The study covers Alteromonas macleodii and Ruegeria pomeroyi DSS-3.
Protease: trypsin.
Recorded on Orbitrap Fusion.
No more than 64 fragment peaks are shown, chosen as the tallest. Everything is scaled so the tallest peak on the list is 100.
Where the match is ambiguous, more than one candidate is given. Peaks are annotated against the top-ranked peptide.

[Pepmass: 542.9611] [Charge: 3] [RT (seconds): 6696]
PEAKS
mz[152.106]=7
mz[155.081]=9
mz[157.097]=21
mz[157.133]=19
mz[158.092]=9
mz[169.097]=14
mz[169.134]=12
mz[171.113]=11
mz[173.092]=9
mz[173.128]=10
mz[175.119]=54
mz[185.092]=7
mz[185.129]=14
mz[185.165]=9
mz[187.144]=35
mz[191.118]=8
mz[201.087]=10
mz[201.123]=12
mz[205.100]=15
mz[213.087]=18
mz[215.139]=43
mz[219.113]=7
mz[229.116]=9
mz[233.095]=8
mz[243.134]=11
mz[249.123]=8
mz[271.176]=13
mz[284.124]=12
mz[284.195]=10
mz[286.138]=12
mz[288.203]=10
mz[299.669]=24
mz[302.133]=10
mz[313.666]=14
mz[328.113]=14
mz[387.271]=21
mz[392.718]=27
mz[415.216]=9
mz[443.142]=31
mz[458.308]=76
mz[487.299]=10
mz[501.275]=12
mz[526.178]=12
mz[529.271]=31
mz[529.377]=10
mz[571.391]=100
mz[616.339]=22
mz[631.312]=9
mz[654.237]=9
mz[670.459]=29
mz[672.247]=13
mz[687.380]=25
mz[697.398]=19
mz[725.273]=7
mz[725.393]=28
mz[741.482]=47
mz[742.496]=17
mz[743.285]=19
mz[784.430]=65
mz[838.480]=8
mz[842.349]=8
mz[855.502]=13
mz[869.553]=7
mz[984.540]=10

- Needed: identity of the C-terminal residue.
  R = arginine.

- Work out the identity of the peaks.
  158.092 y1-NH3, 175.119 y1, 187.144 a2, 215.139 b2, 271.176 y2-NH3, 284.195 a3, 288.203 y2, 328.113 int. PDD, 387.271 y3, 443.142 int. PDDD, 458.308 y4, 571.391 y5, 670.459 y6, 672.247 int. PDDDTQ, 869.553 y8

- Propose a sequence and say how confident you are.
  LTPDDDTQAVLAVLR, probability 0.99
Further peaks fit a co-eluting peptide: TMGIDLLTPAEQIAR, 3+, precursor 543.63. Ions: 233.095 b2, 487.299 y4, 616.339 y5, 631.312 b6, 687.380 y6, 784.430 y7